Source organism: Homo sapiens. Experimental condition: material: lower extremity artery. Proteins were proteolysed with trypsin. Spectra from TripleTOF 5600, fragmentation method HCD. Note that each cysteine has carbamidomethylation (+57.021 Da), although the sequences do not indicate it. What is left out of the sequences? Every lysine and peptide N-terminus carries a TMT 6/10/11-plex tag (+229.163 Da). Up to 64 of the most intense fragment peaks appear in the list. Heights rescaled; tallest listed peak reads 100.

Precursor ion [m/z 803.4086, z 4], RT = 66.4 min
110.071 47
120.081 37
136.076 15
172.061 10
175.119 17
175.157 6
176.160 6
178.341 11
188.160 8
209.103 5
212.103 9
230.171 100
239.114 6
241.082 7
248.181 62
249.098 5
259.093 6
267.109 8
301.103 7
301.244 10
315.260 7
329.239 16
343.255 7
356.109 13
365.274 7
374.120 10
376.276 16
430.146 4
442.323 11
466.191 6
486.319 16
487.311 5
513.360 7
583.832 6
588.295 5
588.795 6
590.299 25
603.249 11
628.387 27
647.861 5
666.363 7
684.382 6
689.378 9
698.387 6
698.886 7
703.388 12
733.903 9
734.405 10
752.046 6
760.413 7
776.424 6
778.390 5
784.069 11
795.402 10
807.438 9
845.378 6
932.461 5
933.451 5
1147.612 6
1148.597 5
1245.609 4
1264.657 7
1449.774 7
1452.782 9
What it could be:
1. VLADPSDDTKGFFDPNTHENLTYR (0.90)
Chemical formula: C137[13C]8H218N34[15N]2O46
Theoretical neutral mass: 3209.6035 Da
Precursor mass error: +0.6 ppm
Share of listed intensity explained: 40%
Cleavages seen: 8 of 23
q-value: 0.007
From protein: Plectin (PLEC, Q15149)
Residues: 3638-3661
Taxon: Homo sapiens
Observed mass: 3209.605 Da
Ion assignments:
immonium H 110.071
immonium F 120.081
immonium Y 136.076
y1 175.119
whole tag 230.171
a1 301.244
b1 329.239
b2 442.323
b3 513.360
b4 628.387
y5 666.363
y6 795.402
y7 932.461